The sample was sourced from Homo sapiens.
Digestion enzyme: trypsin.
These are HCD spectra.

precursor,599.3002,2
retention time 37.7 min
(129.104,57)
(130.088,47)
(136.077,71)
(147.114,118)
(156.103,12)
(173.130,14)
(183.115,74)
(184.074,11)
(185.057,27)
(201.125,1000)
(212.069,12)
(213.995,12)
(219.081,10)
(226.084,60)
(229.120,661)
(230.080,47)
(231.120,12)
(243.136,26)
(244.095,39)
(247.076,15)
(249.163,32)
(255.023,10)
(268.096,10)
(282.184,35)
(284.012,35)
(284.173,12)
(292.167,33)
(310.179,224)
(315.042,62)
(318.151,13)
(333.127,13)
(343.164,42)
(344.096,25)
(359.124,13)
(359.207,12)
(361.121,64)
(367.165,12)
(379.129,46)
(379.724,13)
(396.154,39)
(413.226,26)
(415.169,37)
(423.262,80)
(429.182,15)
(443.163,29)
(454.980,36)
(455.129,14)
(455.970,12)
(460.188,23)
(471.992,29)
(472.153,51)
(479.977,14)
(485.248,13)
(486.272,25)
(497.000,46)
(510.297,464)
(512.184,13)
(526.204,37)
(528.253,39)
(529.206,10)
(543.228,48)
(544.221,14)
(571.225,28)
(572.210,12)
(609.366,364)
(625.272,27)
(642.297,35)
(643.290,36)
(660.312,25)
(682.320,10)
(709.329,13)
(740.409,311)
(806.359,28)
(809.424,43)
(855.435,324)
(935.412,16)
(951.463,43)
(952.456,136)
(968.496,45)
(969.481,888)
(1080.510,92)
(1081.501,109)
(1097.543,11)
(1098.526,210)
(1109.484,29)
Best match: VENN(deam)MVSLYK (99%)
Modifications: deamidation on N4
Formula: C52H84N12O18S
Calculated mass: 1196.5747 Da
Precursor error: +9.3 ppm
Protein's organism: Homo sapiens
Order not shown by the fragments: none
Peaks accounted for: 147.114 (y1+), 310.179 (y2+), 423.262 (y3+), 510.297 (y4+), 609.366 (y5+), 740.409 (y6+), 855.435 (y7+), 969.481 (y8+), 485.248 (y8++), 1098.526 (y9+), 229.120 (b2+), 343.164 (b3+), 129.104 (y1-H2O+), 130.088 (y1-NH3+), 292.167 (y2-H2O+), 951.463 (y8-H2O+), 952.456 (y8-NH3+), 1080.510 (y9-H2O+), 1081.501 (y9-NH3+), 571.225 (b5-H2O+), 572.210 (b5-NH3+), 201.125 (a2+), 219.081 (int. N(deam)M-CO), 226.084 (int. EN-H2O), 230.080 (int. NN(deam)), 231.120 (int. MV), 244.095 (int. EN), 247.076 (int. N(deam)M), 318.151 (int. MVS), 359.124 (int. ENN(deam)), 361.121 (int. NN(deam)M), 460.188 (int. NN(deam)MV), 136.077 (immonium Y)